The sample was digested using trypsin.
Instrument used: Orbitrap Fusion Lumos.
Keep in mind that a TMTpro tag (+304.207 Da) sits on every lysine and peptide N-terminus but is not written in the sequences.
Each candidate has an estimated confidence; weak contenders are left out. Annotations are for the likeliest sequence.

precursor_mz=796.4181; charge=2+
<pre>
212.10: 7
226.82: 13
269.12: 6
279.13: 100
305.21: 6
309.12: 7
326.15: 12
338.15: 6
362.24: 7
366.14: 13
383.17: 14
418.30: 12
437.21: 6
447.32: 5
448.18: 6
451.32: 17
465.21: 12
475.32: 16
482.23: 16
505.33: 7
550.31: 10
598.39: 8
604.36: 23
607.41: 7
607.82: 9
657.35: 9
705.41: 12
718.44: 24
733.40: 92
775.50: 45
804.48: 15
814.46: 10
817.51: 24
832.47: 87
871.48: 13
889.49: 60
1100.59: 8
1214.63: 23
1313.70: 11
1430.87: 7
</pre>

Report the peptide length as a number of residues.
Its length is 12 residues.

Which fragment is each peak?
y2 at 279.13, b1 at 362.24, b2 at 475.32, b3 at 604.36, b4 at 733.40, b5 at 832.47, b6 at 889.49, b8 at 1100.59, b9 at 1214.63, b10 at 1313.70, b5-H2O at 814.46, b6-H2O at 871.48, a2 at 447.32, a4 at 705.41, a5 at 804.48, int. PN at 212.10, int. GPN at 269.12, int. PNN at 326.15, int. GPNN at 383.17, tag ion at 305.21

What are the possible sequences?
GIEEVGPNNVPY
How sure: very high
Alternatives: -